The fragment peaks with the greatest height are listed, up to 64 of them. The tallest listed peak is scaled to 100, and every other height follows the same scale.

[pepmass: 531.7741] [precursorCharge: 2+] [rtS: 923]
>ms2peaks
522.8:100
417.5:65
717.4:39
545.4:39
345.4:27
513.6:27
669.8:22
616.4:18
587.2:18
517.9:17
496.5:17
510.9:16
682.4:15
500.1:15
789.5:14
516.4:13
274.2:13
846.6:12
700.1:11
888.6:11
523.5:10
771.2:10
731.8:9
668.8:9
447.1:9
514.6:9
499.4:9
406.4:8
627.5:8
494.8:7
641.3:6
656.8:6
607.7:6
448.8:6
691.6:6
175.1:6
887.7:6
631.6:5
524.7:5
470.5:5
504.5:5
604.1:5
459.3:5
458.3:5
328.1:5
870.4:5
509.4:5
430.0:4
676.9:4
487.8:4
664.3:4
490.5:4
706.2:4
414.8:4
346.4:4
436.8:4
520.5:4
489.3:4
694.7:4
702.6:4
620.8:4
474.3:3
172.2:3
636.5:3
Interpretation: DTETASIAVR
Match probability: 99%
Elemental formula: C43H75N13O18; Theoretical neutral mass: 1061.5353 Da; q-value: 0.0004; Order taken from the database: D1-T2
Labelled peaks:
- y1, 175.1
- y2, 274.2
- y3, 345.4
- b4, 447.1
- y4, 458.3
- b5-18, 500.1
- p-18^2, 522.8
- y5, 545.4
- b6-18, 587.2
- y6, 616.4
- y7, 717.4
- b8, 789.5
- y8, 846.6
- b9-18, 870.4
- b9, 888.6

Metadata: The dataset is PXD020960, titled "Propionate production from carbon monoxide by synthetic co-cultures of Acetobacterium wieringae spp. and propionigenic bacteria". The study's record names Acetobacterium wieringae and Anaerotignum neopropionicum DSM 3847. Recorded for this sample: strain: Acetobacterium wieringae strain JM + Anaerotignum neopropionicum DSM 3847; material: cell pellet; treatment: carbon monoxide with 20 mM acetate; medium: basal medium with 1 mM formate, 0.1 g/L yeast extract, 20 mM acetate, CO/N2/CO2 (50:30:20) headspace; time: day 4; extract: SDS lysate, in-gel trypsin digest; fraction: gel slice 2. Proteins were cut into peptides with trypsin. Instrument: LTQ Orbitrap; fragmentation: CID. Low-resolution MS/MS; allow 0.5 m/z on fragment masses.